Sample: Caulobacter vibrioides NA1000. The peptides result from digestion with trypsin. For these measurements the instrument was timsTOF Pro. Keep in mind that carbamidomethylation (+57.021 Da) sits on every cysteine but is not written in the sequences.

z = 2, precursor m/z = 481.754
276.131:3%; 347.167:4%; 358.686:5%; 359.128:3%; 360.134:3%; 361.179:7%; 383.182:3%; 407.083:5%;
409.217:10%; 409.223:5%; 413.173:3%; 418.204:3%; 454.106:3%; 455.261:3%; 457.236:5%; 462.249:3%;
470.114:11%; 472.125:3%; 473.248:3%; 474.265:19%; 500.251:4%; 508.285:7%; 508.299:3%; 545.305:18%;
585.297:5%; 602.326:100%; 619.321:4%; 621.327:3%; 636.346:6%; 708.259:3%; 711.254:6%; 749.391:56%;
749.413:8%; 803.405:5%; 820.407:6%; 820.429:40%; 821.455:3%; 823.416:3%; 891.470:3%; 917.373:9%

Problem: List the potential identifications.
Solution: AAAFGALGER [99%]

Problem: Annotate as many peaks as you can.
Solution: 276.13 -> internal-AFG; 347.17 -> internal-AAFG; 361.18 -> y3; 418.20 -> b5; 457.24 -> y4-NH3; 473.25 -> precursor-NH3 2+; 474.27 -> y4; 545.31 -> y5; 585.30 -> y6-NH3; 602.33 -> b7; 749.39 -> y7; 803.41 -> y8-NH3; 820.43 -> y8; 891.47 -> y9